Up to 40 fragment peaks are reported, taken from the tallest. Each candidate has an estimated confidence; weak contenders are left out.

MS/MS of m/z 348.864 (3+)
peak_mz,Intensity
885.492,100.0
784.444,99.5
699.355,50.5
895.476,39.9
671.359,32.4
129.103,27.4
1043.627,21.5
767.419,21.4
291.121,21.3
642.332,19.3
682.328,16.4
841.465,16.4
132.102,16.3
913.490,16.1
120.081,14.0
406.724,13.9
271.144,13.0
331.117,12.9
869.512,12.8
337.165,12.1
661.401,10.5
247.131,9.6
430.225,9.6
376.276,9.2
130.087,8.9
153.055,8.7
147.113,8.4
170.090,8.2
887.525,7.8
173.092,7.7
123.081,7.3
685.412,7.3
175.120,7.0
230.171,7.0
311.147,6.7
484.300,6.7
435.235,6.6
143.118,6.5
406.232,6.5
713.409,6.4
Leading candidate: AERERGITI
ID confidence: fairly confident, 95%
Mods: none | Formula: C43H77N15O15 | Calculated mass: 1043.5724 Da | Intensity explained: 43% | Bonds covered: 4 of 8 | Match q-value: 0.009 | Observed mass: 1043.570 Da | Order not fixed by the main ion series: A1-R5
Fragment matches: y1 at 132.102, a2 at 173.092, b7^2+ at 406.724, b5 at 642.332, a6 at 671.359, b6-NH3 at 682.328, b6 at 699.355, a8 at 885.492, b8-H2O at 895.476, b8 at 913.490

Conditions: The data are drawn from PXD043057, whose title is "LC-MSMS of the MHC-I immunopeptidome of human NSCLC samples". The sample material stems from Homo sapiens. The sample: material: lung tumor tissue; clinical group: non-small cell lung carcinoma; extract: MHC class I immunoprecipitation (W6/32), eluted peptides. Digestion enzyme: none used. Acquired on orbitrap.